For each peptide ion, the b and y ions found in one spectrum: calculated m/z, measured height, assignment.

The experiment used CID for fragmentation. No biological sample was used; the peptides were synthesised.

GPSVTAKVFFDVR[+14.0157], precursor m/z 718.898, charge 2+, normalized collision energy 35
BEGIN PEAKS
m/z 242.11 I 1 = b_3
m/z 288.20 I 72 = y_2
m/z 341.18 I 2 = b_4
m/z 403.23 I 3 = y_3
m/z 442.23 I 2 = b_5
m/z 462.77 I 2 = y_7(2+)
m/z 498.29 I 2 = y_8(2+)
m/z 513.27 I 6 = b_6
m/z 517.79 I 1 = b_10(2+)
m/z 548.81 I 6 = y_9(2+)
m/z 550.30 I 5 = y_4
m/z 575.30 I 2 = b_11(2+)
m/z 598.35 I 4 = y_10(2+)
m/z 641.36 I 6 = b_7
m/z 641.86 I 4 = y_11(2+)
m/z 690.39 I 50 = y_12(2+)
m/z 697.37 I 26 = y_5
m/z 740.43 I 12 = b_8
m/z 796.44 I 23 = y_6
m/z 887.50 I 6 = b_9
m/z 924.53 I 18 = y_7
m/z 995.57 I 14 = y_8
m/z 1034.57 I 3 = b_10
m/z 1096.61 I 14 = y_9
m/z 1149.59 I 100 = b_11
m/z 1195.68 I 2 = y_10
m/z 1248.66 I 3 = b_12
m/z 1282.72 I 1 = y_11
END PEAKS

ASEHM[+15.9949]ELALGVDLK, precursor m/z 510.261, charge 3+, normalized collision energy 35
BEGIN PEAKS
m/z 159.08 I 1 = b_2
m/z 260.20 I 11 = y_2
m/z 288.12 I 3 = b_3
m/z 322.70 I 17 = y_6(2+)
m/z 351.13 I 3 = b_6(2+)
m/z 358.22 I 7 = y_7(2+)
m/z 375.22 I 5 = y_3
m/z 407.67 I 28 = b_7(2+)
m/z 414.76 I 4 = y_8(2+)
m/z 425.18 I 6 = b_4
m/z 443.19 I 52 = b_8(2+)
m/z 474.29 I 15 = y_4
m/z 479.28 I 4 = y_9(2+)
m/z 499.73 I 80 = b_9(2+)
m/z 528.24 I 13 = b_10(2+)
m/z 531.31 I 100 = y_5
m/z 552.80 I 1 = y_10(2+)
m/z 577.78 I 6 = b_11(2+)
m/z 621.33 I 4 = y_11(2+)
m/z 635.29 I 16 = b_12(2+)
m/z 644.40 I 44 = y_6
m/z 685.85 I 5 = y_12(2+)
m/z 691.83 I 4 = b_13(2+)
m/z 701.26 I 12 = b_6
m/z 715.43 I 30 = y_7
m/z 729.37 I 3 = y_13(2+)
m/z 814.34 I 8 = b_7
m/z 828.52 I 1 = y_8
m/z 885.38 I 26 = b_8
m/z 998.46 I 1 = b_9
END PEAKS

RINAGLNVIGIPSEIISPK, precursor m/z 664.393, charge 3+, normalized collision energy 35
BEGIN PEAKS
m/z 228.14 I 2 = b_4(2+)
m/z 244.17 I 3 = y_2
m/z 313.19 I 1 = b_6(2+)
m/z 331.20 I 17 = y_3
m/z 370.21 I 3 = b_7(2+)
m/z 384.24 I 1 = b_3
m/z 419.75 I 26 = b_8(2+)
m/z 435.75 I 36 = y_8(2+)
m/z 444.28 I 2 = y_4
m/z 455.27 I 2 = b_4
m/z 476.29 I 21 = b_9(2+)
m/z 492.29 I 8 = y_9(2+)
m/z 504.80 I 29 = b_10(2+)
m/z 512.29 I 3 = b_5
m/z 520.80 I 3 = y_10(2+)
m/z 557.37 I 1 = y_5
m/z 561.34 I 60 = b_11(2+)
m/z 577.34 I 12 = y_11(2+)
m/z 609.87 I 6 = b_12(2+)
m/z 625.38 I 4 = b_6
m/z 626.88 I 6 = y_12(2+)
m/z 653.39 I 9 = b_13(2+)
m/z 686.41 I 2 = y_6
m/z 717.91 I 3 = b_14(2+)
m/z 739.42 I 11 = b_7
m/z 740.44 I 4 = y_14(2+)
m/z 773.44 I 5 = y_7
m/z 774.45 I 7 = b_15(2+)
m/z 804.47 I 3 = y_16(2+)
m/z 830.99 I 56 = b_16(2+)
m/z 838.49 I 42 = b_8
m/z 861.49 I 1 = y_17(2+)
m/z 870.49 I 100 = y_8
m/z 874.51 I 16 = b_17(2+)
m/z 923.03 I 4 = b_18(2+)
m/z 951.57 I 4 = b_9
m/z 983.58 I 5 = y_9
m/z 1008.59 I 21 = b_10
m/z 1040.60 I 34 = y_10
m/z 1121.68 I 11 = b_11
m/z 1153.68 I 6 = y_11
END PEAKS

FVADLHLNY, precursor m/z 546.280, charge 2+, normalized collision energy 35
BEGIN PEAKS
m/z 182.08 I 5 = y_1
m/z 247.14 I 30 = b_2
m/z 296.12 I 2 = y_2
m/z 318.18 I 4 = b_3
m/z 409.21 I 2 = y_3
m/z 423.21 I 2 = y_7(2+)
m/z 433.21 I 5 = b_4
m/z 455.74 I 14 = b_8(2+)
m/z 659.35 I 8 = y_5
m/z 683.35 I 3 = b_6
m/z 774.38 I 10 = y_6
m/z 796.44 I 5 = b_7
m/z 845.42 I 100 = y_7
m/z 910.48 I 11 = b_8
m/z 944.48 I 2 = y_8
END PEAKS

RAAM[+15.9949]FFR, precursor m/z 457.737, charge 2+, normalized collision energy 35
BEGIN PEAKS
m/z 175.12 I 64 = y_1
m/z 223.61 I 2 = b_4(2+)
m/z 228.15 I 24 = b_2
m/z 299.18 I 21 = b_3
m/z 322.19 I 10 = y_2
m/z 344.17 I 17 = y_5(2+)
m/z 370.68 I 5 = b_6(2+)
m/z 379.69 I 29 = y_6(2+)
m/z 446.22 I 33 = b_4
m/z 469.26 I 10 = y_3
m/z 593.29 I 64 = b_5
m/z 616.29 I 5 = y_4
m/z 687.33 I 98 = y_5
m/z 740.35 I 100 = b_6
m/z 758.37 I 57 = y_6
END PEAKS

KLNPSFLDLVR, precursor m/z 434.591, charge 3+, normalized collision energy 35
BEGIN PEAKS
m/z 175.12 I 4 = y_1
m/z 194.14 I 1 = y_3(2+)
m/z 242.19 I 2 = b_2
m/z 251.65 I 9 = y_4(2+)
m/z 270.66 I 14 = b_5(2+)
m/z 274.19 I 22 = y_2
m/z 308.19 I 38 = y_5(2+)
m/z 344.19 I 8 = b_6(2+)
m/z 356.23 I 9 = b_3
m/z 381.73 I 18 = y_6(2+)
m/z 387.27 I 30 = y_3
m/z 400.74 I 77 = b_7(2+)
m/z 425.25 I 3 = y_7(2+)
m/z 453.28 I 2 = b_4
m/z 458.25 I 14 = b_8(2+)
m/z 473.77 I 10 = y_8(2+)
m/z 502.30 I 100 = y_4
m/z 514.79 I 16 = b_9(2+)
m/z 530.79 I 2 = y_9(2+)
m/z 540.31 I 18 = b_5
m/z 564.33 I 5 = b_10(2+)
m/z 615.38 I 30 = y_5
m/z 687.38 I 61 = b_6
m/z 762.45 I 17 = y_6
m/z 800.47 I 5 = b_7
m/z 915.49 I 3 = b_8
END PEAKS

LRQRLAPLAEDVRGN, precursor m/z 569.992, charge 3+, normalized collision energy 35
BEGIN PEAKS
m/z 369.74 I 1 = b_6(2+)
m/z 445.25 I 18 = y_4
m/z 474.81 I 1 = b_8(2+)
m/z 574.85 I 1 = b_10(2+)
m/z 632.36 I 100 = b_11(2+)
m/z 681.90 I 2 = b_12(2+)
m/z 689.32 I 1 = y_6
m/z 719.89 I 1 = y_13(2+)
m/z 760.36 I 2 = y_7
END PEAKS

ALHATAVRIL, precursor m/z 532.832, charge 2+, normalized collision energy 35
BEGIN PEAKS
m/z 245.19 I 1 = y_2
m/z 322.19 I 21 = b_3
m/z 393.22 I 15 = b_4
m/z 401.29 I 9 = y_3
m/z 410.74 I 18 = b_8(2+)
m/z 440.77 I 100 = y_8(2+)
m/z 467.29 I 30 = b_9(2+)
m/z 494.27 I 7 = b_5
m/z 497.31 I 4 = y_9(2+)
m/z 500.36 I 11 = y_4
m/z 565.31 I 6 = b_6
m/z 571.39 I 13 = y_5
m/z 664.38 I 5 = b_7
m/z 672.44 I 36 = y_6
m/z 743.48 I 39 = y_7
m/z 820.48 I 2 = b_8
m/z 880.54 I 2 = y_8
END PEAKS

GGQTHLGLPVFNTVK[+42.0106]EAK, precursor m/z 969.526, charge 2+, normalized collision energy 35
BEGIN PEAKS
m/z 347.19 I 2 = y_3
m/z 431.23 I 1 = b_9(2+)
m/z 481.22 I 7 = b_5
m/z 517.30 I 8 = y_4
m/z 587.83 I 1 = y_10(2+)
m/z 594.30 I 28 = b_6
m/z 611.32 I 1 = b_12(2+)
m/z 616.37 I 3 = y_5
m/z 651.32 I 9 = b_7
m/z 661.85 I 2 = b_13(2+)
m/z 711.38 I 3 = b_14(2+)
m/z 717.41 I 5 = y_6
m/z 729.42 I 3 = y_13(2+)
m/z 764.40 I 66 = b_8
m/z 796.43 I 3 = b_15(2+)
m/z 797.95 I 11 = y_14(2+)
m/z 831.46 I 7 = y_7
m/z 848.48 I 10 = y_15(2+)
m/z 860.95 I 2 = b_16(2+)
m/z 861.46 I 4 = b_9
m/z 896.47 I 8 = b_17(2+)
m/z 912.50 I 3 = y_16(2+)
m/z 960.53 I 64 = b_10
m/z 978.53 I 5 = y_8
m/z 1077.59 I 2 = y_9
m/z 1107.59 I 5 = b_11
m/z 1174.65 I 100 = y_10
m/z 1221.64 I 3 = b_12
m/z 1287.73 I 11 = y_11
m/z 1322.69 I 2 = b_13
m/z 1344.75 I 52 = y_12
m/z 1421.75 I 5 = b_14
m/z 1457.84 I 15 = y_13
m/z 1591.86 I 4 = b_15
m/z 1594.90 I 2 = y_14
m/z 1720.90 I 3 = b_16
m/z 1791.94 I 2 = b_17
END PEAKS

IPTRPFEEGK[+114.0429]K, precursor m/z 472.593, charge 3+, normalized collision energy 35
BEGIN PEAKS
m/z 211.14 I 3 = b_2
m/z 421.23 I 3 = b_7(2+)
m/z 446.27 I 1 = y_3
m/z 565.35 I 1 = b_5
m/z 575.31 I 3 = y_4
m/z 603.32 I 42 = y_9(2+)
m/z 635.33 I 1 = b_10(2+)
m/z 651.84 I 100 = y_10(2+)
END PEAKS

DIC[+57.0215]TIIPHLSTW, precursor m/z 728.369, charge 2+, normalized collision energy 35
BEGIN PEAKS
m/z 229.12 I 2 = b_2
m/z 306.14 I 3 = y_2
m/z 389.15 I 7 = b_3
m/z 490.20 I 8 = b_4
m/z 506.26 I 2 = y_4
m/z 575.80 I 4 = b_10(2+)
m/z 603.28 I 32 = b_5
m/z 614.31 I 44 = y_10(2+)
m/z 626.32 I 1 = b_11(2+)
m/z 643.32 I 5 = y_5
m/z 670.86 I 1 = y_11(2+)
m/z 716.36 I 41 = b_6
m/z 740.37 I 89 = y_6
m/z 813.42 I 1 = b_7
m/z 853.46 I 100 = y_7
m/z 966.54 I 15 = y_8
m/z 1063.56 I 2 = b_9
m/z 1067.59 I 14 = y_9
m/z 1150.59 I 6 = b_10
m/z 1227.62 I 4 = y_10
m/z 1251.64 I 8 = b_11
END PEAKS

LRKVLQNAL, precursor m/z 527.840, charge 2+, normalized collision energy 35
BEGIN PEAKS
m/z 203.14 I 3 = y_2
m/z 270.19 I 12 = b_2
m/z 317.18 I 8 = y_3
m/z 369.75 I 14 = b_6(2+)
m/z 398.29 I 16 = b_3
m/z 426.77 I 31 = b_7(2+)
m/z 445.24 I 32 = y_4
m/z 462.29 I 100 = b_8(2+)
m/z 471.30 I 45 = y_8(2+)
m/z 497.36 I 33 = b_4
m/z 558.32 I 7 = y_5
m/z 610.44 I 35 = b_5
m/z 657.39 I 2 = y_6
m/z 738.50 I 44 = b_6
m/z 785.49 I 9 = y_7
m/z 852.54 I 5 = b_7
m/z 923.58 I 2 = b_8
END PEAKS

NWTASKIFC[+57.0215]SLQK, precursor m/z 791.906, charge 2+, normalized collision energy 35
BEGIN PEAKS
m/z 275.17 I 7 = y_2
m/z 301.13 I 21 = b_2
m/z 388.26 I 5 = y_3
m/z 402.18 I 9 = b_3
m/z 473.21 I 4 = b_4
m/z 475.29 I 16 = y_4
m/z 512.29 I 4 = y_8(2+)
m/z 555.80 I 4 = y_9(2+)
m/z 560.25 I 11 = b_5
m/z 591.32 I 5 = y_10(2+)
m/z 598.28 I 2 = b_10(2+)
m/z 635.32 I 30 = y_5
m/z 641.84 I 51 = y_11(2+)
m/z 654.82 I 4 = b_11(2+)
m/z 688.34 I 9 = b_6
m/z 718.85 I 5 = b_12(2+)
m/z 734.88 I 63 = y_12(2+)
m/z 782.39 I 100 = y_6
m/z 801.43 I 14 = b_7
m/z 895.47 I 74 = y_7
m/z 948.49 I 18 = b_8
m/z 1023.57 I 25 = y_8
m/z 1108.52 I 7 = b_9
m/z 1110.60 I 51 = y_9
m/z 1181.63 I 39 = y_10
m/z 1195.56 I 5 = b_10
m/z 1282.68 I 74 = y_11
m/z 1308.64 I 12 = b_11
m/z 1436.70 I 11 = b_12
END PEAKS